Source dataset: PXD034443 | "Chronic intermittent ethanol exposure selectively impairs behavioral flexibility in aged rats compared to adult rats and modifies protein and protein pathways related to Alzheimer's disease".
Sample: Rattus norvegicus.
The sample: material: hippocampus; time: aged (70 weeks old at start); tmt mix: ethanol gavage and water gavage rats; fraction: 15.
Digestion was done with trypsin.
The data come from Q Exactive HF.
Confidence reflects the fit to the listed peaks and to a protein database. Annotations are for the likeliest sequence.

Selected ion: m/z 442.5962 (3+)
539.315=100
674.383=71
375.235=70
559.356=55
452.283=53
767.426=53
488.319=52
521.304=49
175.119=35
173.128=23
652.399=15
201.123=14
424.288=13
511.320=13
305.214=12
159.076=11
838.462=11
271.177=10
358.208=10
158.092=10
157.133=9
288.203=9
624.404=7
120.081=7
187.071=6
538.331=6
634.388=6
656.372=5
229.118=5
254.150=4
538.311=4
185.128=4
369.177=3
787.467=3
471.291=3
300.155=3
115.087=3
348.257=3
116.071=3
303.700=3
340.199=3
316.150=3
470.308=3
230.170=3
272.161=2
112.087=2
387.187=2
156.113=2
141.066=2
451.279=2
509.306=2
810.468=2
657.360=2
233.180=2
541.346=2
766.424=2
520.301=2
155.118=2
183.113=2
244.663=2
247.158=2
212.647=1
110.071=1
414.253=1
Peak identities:
| m/z | ion |
|---|---|
| 112.087 | immonium R-NH3 |
| 120.081 | immonium F |
| 157.133 | internal AL-CO |
| 158.092 | y(1)-NH3+ |
| 159.076 | internal DA-CO |
| 173.128 | internal SL-CO |
| 175.119 | y(1)+ |
| 183.113 | internal SL-H2O |
| 185.128 | internal AL |
| 187.071 | internal DA |
| 201.123 | internal SL |
| 229.118 | internal LD |
| 244.663 | y(4)++ |
| 254.150 | internal ALS-H2O |
| 271.177 | y(2)-NH3+ |
| 272.161 | internal ALS |
| 288.203 | y(2)+ |
| 300.155 | internal LDA |
| 305.214 | intact tag |
| 316.150 | internal SLD |
| 358.208 | y(3)-NH3+ |
| 375.235 | y(3)+ |
| 387.187 | internal SLDA |
| 424.288 | a(1)+ |
| 452.283 | b(1)+ |
| 470.308 | y(4)-H2O+ |
| 471.291 | y(4)-NH3+ |
| 488.319 | y(4)+ |
| 511.320 | a(2)+ |
| 521.304 | b(2)-H2O+ |
| 539.315 | b(2)+ |
| 541.346 | y(5)-H2O+ |
| 559.356 | y(5)+ |
| 624.404 | a(3)+ |
| 634.388 | b(3)-H2O+ |
| 652.399 | b(3)+ |
| 656.372 | y(6)-H2O+ |
| 657.360 | y(6)-NH3+ |
| 674.383 | y(6)+ |
| 767.426 | b(4)+ |
| 787.467 | y(7)+ |
| 810.468 | a(5)+ |
| 838.462 | b(5)+ |
Potential peptides: {"(tmtpro)-FSLDALSLR": 0.99}
Modified residues: a TMTpro tag on the N-terminus | Elemental formula: C54[13C]7H101N13[15N]2O17 | Monoisotopic mass: 1324.7675 Da | Precursor mass error: -0.6 ppm | Cleavages seen: 8 of 8 | From protein: Cytoplasmic dynein 1 light intermediate chain 1 (Dync1li1, Q9QXU8) | Organism: Rattus norvegicus